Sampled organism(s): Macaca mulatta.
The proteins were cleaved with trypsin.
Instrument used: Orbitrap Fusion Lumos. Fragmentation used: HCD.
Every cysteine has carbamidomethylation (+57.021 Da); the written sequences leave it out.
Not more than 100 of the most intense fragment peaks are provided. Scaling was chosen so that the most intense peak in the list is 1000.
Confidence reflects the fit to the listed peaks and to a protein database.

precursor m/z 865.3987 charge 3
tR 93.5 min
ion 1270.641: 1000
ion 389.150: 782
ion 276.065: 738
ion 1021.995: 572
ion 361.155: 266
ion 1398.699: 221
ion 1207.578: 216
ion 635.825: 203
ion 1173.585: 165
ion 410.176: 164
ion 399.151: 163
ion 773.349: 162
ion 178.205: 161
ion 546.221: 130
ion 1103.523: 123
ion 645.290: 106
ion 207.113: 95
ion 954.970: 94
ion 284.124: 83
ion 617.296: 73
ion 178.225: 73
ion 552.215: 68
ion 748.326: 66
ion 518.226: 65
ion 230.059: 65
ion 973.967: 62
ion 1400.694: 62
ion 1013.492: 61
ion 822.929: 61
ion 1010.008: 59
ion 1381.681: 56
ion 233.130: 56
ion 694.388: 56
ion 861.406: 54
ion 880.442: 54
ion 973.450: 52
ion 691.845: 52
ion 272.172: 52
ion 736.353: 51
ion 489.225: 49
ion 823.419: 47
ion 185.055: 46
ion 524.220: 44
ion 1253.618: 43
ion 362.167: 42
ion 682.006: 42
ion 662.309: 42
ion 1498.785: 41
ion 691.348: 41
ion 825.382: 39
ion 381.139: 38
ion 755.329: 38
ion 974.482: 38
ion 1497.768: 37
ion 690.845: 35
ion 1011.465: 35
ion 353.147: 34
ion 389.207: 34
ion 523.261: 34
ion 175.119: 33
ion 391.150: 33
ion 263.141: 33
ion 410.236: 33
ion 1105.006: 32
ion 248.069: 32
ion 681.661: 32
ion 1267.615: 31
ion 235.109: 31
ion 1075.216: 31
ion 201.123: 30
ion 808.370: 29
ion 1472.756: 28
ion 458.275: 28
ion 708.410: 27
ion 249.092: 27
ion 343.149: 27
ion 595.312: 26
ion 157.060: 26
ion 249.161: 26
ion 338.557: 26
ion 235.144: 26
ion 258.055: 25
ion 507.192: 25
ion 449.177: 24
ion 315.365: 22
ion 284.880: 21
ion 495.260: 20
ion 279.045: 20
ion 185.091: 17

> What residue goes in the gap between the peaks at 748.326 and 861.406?
The distance between the peaks is 113.080, which fits the residue mass of leucine or isoleucine (L/I), 113.084.

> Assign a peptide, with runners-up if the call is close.
CDIYPGEDFVQPPSKICVGCPR (99%)

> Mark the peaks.
1270.641 -> y_11; 389.150 -> b_3; 276.065 -> b_2; 1021.995 -> y_18++; 361.155 -> a_3; 1398.699 -> y_12; 635.825 -> y_11++; 1173.585 -> y_10; 399.151 -> int. PGED; 546.221 -> int. PGEDF; 1103.523 -> y_19++; 645.290 -> int. PGEDFV; 284.124 -> int. PGE; 552.215 -> b_4; 748.326 -> y_6; 1013.492 -> y_18-NH3++; 822.929 -> y_14++; 1381.681 -> y_12-NH3; 861.406 -> y_7; 880.442 -> y_15++; 691.845 -> y_12-NH3++ isotope; 272.172 -> y_2; 489.225 -> y_4; 524.220 -> a_4; 1253.618 -> y_11-NH3; 691.348 -> y_12-NH3++; 1497.768 -> y_13; 690.845 -> y_12-H2O++; 175.119 -> y_1; 248.069 -> a_2; 258.055 -> b_2-H2O; 495.260 -> y_8++; 185.091 -> int. PS

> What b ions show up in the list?
b2, b3 and b4.

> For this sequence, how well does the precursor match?
By calculation the m/z is 865.3994, which means an error of -0.8 ppm.

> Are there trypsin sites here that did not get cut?
n = 1; after K15.

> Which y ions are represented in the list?
y1, y2, y4, y6, y7, y8, y10, y11, y12, y13, y14, y15, y18 and y19.